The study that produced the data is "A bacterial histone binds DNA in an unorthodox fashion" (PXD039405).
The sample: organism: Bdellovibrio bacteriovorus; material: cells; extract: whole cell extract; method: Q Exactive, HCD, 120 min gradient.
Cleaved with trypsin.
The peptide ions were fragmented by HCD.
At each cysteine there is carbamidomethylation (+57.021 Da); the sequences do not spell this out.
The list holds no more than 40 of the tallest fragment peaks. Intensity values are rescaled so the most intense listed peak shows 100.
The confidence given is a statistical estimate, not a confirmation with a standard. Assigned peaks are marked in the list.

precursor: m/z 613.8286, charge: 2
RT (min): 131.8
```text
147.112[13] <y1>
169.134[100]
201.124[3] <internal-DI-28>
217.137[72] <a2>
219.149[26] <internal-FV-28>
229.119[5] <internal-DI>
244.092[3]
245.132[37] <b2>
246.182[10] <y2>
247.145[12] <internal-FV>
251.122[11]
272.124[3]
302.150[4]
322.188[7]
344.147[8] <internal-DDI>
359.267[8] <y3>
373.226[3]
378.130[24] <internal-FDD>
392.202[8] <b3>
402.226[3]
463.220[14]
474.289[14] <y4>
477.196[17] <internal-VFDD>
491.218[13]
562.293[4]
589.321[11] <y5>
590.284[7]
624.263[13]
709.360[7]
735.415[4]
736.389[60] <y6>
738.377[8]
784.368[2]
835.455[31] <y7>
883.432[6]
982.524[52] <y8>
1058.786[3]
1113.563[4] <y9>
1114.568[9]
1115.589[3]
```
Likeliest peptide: LMFVFDDIVK
Estimated confidence: high
Modified residues: none
Formula: C59H91N11O15S
Calculated mass: 1225.6417 Da
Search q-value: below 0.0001
Observed mass: 1225.643 Da
Stretches of unproven order: none